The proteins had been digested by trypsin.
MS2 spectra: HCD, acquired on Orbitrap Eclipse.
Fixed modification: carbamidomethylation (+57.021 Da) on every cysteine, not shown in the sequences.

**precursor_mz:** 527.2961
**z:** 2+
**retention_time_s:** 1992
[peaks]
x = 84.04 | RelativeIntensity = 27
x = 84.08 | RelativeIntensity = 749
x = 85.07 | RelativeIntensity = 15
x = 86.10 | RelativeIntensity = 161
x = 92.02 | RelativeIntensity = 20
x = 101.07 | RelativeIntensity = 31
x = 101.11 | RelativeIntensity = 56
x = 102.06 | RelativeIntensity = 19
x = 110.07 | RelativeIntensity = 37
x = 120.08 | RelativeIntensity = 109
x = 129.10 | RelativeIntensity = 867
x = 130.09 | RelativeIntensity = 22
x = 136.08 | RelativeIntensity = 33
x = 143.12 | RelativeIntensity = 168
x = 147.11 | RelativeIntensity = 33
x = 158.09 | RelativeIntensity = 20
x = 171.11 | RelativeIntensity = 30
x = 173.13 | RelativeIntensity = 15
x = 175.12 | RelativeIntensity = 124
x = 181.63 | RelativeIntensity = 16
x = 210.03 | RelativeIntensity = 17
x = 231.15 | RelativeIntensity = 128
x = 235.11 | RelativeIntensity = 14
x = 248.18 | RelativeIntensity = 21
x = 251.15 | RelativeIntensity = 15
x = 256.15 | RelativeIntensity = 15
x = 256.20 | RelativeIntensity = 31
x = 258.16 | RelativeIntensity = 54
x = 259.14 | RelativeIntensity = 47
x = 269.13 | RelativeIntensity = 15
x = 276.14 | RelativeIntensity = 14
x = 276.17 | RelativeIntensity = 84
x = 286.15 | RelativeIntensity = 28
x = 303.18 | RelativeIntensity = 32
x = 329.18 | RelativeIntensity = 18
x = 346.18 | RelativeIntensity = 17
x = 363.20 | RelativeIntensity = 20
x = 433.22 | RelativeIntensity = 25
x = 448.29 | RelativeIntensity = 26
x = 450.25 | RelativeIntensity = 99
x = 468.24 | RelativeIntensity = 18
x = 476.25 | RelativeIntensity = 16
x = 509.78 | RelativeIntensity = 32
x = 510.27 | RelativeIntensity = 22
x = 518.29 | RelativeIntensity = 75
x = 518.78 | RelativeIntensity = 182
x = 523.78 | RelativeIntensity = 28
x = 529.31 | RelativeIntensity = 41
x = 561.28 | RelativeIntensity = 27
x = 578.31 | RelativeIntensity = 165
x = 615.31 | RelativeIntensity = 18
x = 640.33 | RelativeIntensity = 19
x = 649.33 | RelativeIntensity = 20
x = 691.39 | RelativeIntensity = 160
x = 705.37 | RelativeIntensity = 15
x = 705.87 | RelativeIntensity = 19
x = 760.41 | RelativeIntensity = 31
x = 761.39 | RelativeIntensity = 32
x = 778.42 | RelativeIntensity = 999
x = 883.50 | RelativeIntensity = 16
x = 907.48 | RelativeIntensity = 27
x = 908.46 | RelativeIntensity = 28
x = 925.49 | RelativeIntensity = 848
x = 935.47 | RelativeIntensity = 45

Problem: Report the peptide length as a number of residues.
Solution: Peptide length = 8 residues.

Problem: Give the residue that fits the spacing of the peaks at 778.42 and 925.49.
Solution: With a residue mass of 147.07, phenylalanine (F) matches the gap of 147.07.

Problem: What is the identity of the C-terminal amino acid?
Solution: R = arginine.

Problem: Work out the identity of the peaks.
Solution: 84.04 immonium Q-NH3, 84.08 immonium K-NH3, 86.10 immonium L/I, 101.07 immonium Q, 101.11 a1, 120.08 immonium F, 158.09 y1-NH3, 175.12 y1, 235.11 int. FS, 248.18 a2, 258.16 b2-H2O, 259.14 b2-NH3, 276.14 int. QF, 276.17 b2, 286.15 y2-NH3, 303.18 y2, 329.18 int. SLQ, 346.18 b3-NH3, 363.20 b3, 433.22 y3-NH3, 450.25 y3, 476.25 int. FSLQ, 518.29 p-H2O 2+, 518.78 p-NH3 2+, 561.28 y4-NH3, 578.31 y4, 691.39 y5, 760.41 y6-H2O, 761.39 y6-NH3, 778.42 y6, 907.48 y7-H2O, 908.46 y7-NH3, 925.49 y7

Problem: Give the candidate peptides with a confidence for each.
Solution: KFSLQFQR
ID confidence: very high, 99%
Lower-ranked matches: none close

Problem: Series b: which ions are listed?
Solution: b2 and b3.